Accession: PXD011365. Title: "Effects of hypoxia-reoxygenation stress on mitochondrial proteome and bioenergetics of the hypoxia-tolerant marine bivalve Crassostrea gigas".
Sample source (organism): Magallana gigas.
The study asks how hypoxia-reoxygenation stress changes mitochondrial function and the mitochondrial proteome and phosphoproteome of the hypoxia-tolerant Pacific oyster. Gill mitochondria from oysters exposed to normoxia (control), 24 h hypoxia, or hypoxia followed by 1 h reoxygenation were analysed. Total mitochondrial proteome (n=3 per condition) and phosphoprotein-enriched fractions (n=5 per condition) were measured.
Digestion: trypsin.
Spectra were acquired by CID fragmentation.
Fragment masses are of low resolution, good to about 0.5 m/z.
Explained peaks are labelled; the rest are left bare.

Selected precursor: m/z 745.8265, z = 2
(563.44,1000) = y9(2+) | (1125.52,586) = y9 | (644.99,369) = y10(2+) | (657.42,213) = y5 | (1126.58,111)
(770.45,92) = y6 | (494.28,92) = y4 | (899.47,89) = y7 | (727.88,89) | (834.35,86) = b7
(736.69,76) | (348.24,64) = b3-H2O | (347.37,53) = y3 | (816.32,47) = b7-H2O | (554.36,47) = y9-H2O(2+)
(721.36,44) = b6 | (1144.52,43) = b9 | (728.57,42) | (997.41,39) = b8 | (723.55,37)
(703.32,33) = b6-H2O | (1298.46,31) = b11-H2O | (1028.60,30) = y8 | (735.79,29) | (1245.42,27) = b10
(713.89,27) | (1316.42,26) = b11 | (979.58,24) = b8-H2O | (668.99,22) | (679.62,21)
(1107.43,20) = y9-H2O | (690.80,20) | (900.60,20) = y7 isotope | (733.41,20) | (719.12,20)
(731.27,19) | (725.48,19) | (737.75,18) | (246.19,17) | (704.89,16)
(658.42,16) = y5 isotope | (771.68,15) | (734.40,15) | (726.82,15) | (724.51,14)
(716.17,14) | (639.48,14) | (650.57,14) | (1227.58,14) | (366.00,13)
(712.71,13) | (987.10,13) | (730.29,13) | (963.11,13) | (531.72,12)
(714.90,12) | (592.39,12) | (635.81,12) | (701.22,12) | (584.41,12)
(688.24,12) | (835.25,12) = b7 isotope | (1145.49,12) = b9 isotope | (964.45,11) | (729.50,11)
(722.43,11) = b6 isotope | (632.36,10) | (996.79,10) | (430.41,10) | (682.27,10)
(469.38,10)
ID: DSYPEELYM(ox)TAR
Estimated probability: 99%
Calculated monoisotopic mass: 1489.6395 Da
Mass error: -0.7 ppm
Matched intensity: 77%
Order taken from the database: D1-S2